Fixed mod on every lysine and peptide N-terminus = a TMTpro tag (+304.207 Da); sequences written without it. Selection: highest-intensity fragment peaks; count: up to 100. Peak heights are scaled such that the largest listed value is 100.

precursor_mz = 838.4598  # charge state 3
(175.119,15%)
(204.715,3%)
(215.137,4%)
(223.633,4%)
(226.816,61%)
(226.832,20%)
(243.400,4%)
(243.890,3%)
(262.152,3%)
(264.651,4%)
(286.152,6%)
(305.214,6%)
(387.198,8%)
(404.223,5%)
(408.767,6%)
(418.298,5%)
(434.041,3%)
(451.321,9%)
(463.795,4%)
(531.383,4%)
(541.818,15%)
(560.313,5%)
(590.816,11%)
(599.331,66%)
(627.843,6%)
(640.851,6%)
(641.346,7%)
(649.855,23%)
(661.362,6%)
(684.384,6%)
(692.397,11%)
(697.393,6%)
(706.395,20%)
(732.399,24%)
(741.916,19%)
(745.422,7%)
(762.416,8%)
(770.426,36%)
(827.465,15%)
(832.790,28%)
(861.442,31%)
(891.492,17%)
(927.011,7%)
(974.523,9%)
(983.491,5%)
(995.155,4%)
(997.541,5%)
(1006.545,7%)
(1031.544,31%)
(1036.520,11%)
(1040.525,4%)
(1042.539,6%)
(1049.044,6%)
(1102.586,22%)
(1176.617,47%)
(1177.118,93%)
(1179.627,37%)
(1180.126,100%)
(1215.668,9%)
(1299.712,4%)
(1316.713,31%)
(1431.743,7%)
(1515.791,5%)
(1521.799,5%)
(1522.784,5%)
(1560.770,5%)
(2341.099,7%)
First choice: IIREHEDTLAGIEATGVTQR 99%
Modifications: only the fixed ones; Elemental formula: C101[13C]7H182N30[15N]2O36; Monoisotopic mass: 2512.3570 Da; Precursor error: +0.2 ppm; Intensity explained: 49%; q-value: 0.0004; Observed mass: 2512.358 Da
Fragment assignments: 175.119 (y1) | 215.137 (internal-TL) | 286.152 (y2-NH3) | 305.214 (cleaved tag) | 387.198 (y3-NH3) | 404.223 (y3) | 408.767 (b4++) | 418.298 (b1) | 531.383 (b2) | 541.818 (b6++) | 560.313 (y5) | 590.816 (b7-NH3++) | 599.331 (b7++) | 640.851 (b8-H2O++) | 641.346 (b8-NH3++) | 649.855 (b8++) | 661.362 (y6) | 697.393 (b9-H2O++) | 706.395 (b9++) | 732.399 (y7) | 741.916 (b10++) | 770.426 (b11++) | 832.790 (precursor-NH3+++) | 861.442 (y8) | 891.492 (b13++) | 927.011 (b14++) | 974.523 (y9) | 983.491 (y18-NH3++) | 1031.544 (y10) | 1102.586 (y11) | 1215.668 (y12) | 1316.713 (y13) | 1431.743 (y14)

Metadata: The proteins had been digested by trypsin. The peptides were measured on Orbitrap Fusion Lumos.